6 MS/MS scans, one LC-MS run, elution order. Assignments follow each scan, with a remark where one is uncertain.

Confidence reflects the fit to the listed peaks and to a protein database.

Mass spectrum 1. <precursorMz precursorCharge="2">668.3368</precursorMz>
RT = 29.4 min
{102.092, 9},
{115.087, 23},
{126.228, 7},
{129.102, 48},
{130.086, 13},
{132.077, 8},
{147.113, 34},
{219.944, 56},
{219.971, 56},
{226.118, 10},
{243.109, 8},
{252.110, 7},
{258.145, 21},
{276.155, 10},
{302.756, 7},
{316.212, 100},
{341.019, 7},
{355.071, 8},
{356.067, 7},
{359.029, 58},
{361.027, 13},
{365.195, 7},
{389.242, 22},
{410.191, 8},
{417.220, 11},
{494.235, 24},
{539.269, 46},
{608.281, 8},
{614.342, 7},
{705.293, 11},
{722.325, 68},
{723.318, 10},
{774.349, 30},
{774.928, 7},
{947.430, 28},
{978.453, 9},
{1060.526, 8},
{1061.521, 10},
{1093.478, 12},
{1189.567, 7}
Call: GH(+57.02)LENNPQLEK (prob. 0.50); or (+57.02)-GHLENNPQLEK (prob. 0.25)
Positional isomers that this scan does not fully resolve.
Observed mass: 1334.659 Da
Peaks accounted for for the leading candidate:
129.10,y1-H2O
130.09,y1-NH3
147.11,y1
252.11,b2
258.15,y2-H2O
276.16,y2
365.20,b3
389.24,y3
410.19,b7^2
494.24,b4
608.28,b5
614.34,y5
705.29,b6-NH3
722.33,b6
947.43,b8
1060.53,b9
1061.52,b9 13C
1189.57,b10

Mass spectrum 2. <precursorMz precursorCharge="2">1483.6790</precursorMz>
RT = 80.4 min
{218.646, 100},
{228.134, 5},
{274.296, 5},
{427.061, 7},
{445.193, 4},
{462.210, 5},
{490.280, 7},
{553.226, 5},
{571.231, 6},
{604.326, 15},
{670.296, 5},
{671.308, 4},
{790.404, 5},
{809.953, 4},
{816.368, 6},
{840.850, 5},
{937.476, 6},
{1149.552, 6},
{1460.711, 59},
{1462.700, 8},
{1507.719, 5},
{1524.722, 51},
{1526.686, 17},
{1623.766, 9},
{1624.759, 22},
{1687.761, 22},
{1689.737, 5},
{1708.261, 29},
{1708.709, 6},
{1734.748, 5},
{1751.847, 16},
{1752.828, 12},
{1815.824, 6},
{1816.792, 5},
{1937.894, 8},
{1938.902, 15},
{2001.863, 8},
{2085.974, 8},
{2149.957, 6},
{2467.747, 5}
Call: VTEDGSVQFWQYPSQQM(+15.99)FWNAMLR isolated at M+2 (prob. 0.85); or VTEDGSVQFWQ(+0.98)YPSQQM(+15.99)FWNAMLR isolated at M+1 (prob. 0.05)
The 1 Da shift has two readings: isotope or deamidation.
Formula: C134H190N34O39S2
Calculated mass: 2963.3371 Da
Observed mass: 2965.343 Da (M+2 peak)
Peaks accounted for for the leading candidate:
445.19,b4
462.21,int QFW
490.28,y4
571.23,b6-H2O
604.33,y5
670.30,b7-H2O
790.40,y6
816.37,b8
937.48,y7
1460.71,y12-CH4SO
1524.72,y12
1623.77,y13-CH4SO
1624.76,b14
1687.76,y13
1734.75,b15-H2O
1815.82,y14

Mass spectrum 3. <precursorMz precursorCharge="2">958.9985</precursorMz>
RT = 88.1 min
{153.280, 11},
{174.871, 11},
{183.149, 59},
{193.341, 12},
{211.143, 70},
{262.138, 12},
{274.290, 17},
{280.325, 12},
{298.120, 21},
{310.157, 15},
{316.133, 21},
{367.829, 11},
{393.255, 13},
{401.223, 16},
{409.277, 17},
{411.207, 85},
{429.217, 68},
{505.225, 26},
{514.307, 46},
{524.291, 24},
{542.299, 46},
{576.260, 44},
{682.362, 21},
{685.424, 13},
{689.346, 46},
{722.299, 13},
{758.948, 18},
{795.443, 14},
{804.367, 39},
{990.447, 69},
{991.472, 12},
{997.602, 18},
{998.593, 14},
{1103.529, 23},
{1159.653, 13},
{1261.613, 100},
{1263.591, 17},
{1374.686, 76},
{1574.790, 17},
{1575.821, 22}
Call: LPMSILGTIWDLADQDK isolated at M+1 (prob. 0.99)
Formula: C86H138N20O27S
Calculated mass: 1914.9761 Da
Observed mass: 1915.982 Da (M+1 peak)
Peaks accounted for:
183.15,a2
211.14,b2
262.14,y2
298.12,int PMS-H2O
316.13,int PMS
401.22,a4
411.21,b4-H2O
429.22,b4
505.23,y4
514.31,a5
524.29,b5-H2O
542.30,b5
576.26,y5
689.35,y6
795.44,b8-H2O
804.37,y7
990.45,y8
1103.53,y9
1261.61,y11
1374.69,y12
1574.79,y14

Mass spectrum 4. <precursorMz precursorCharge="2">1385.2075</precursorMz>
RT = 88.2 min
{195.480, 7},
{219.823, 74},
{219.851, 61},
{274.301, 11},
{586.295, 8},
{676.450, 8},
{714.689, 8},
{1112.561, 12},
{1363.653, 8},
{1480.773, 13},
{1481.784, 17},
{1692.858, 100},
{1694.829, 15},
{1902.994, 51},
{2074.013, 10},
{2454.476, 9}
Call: FSIQFAGNPIPDIQWYFNNVQLR isolated at M+2 (prob. 0.60)
Observed mass: 2768.400 Da (M+2 peak)
Peaks accounted for:
1480.77,y11
1481.78,y11 13C
1692.86,y13
1902.99,y15
2074.01,y17

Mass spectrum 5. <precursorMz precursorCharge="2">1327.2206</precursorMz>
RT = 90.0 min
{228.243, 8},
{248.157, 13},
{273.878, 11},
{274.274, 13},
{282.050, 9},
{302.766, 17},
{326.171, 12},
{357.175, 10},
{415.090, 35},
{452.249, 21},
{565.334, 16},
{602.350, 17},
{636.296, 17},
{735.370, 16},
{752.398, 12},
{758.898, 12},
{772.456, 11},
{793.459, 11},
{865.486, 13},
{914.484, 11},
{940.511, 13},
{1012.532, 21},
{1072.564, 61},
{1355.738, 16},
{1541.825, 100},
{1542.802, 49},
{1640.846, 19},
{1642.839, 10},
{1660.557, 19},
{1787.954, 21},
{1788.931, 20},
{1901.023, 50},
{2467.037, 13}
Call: VNNPDLVLFVGEALVGNEAVDQLVK isolated at M+1 (prob. 0.90)
Formula: C119H194N30O38
Calculated mass: 2651.4170 Da
Observed mass: 2652.427 Da (M+1 peak)
Peaks accounted for:
326.17,int PDL
357.18,int DQL
602.35,y5
636.30,b6-NH3
735.37,b7-NH3
752.40,b7
772.46,y7
865.49,b8
1012.53,b9
1072.56,y10
1355.74,y13
1541.83,y15
1787.95,y17
1901.02,y18

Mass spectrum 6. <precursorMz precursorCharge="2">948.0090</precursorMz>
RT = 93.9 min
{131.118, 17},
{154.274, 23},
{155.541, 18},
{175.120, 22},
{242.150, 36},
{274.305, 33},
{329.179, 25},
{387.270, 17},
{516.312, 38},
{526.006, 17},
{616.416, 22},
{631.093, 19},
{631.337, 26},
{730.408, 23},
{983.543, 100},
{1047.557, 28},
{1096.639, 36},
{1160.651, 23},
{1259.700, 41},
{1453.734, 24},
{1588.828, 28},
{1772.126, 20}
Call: IQSLEYLAM(+15.99)VVDEVLR isolated at M+1 (prob. 0.99)
Formula: C84H140N20O27S
Calculated mass: 1892.9918 Da
Observed mass: 1894.003 Da (M+1 peak)
Peaks accounted for:
175.12,y1
242.15,b2
329.18,b3
387.27,y3
516.31,y4
631.34,y5
730.41,y6
1047.56,y9
1096.64,y10-CH4SO
1160.65,y10
1259.70,y11-CH4SO

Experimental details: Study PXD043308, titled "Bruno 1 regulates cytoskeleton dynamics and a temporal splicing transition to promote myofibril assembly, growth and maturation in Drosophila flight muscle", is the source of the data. Derived from Drosophila melanogaster. Sample conditions: material: flight muscle. Enzyme: trypsin. How were the spectra acquired? On Q Exactive HF, using HCD.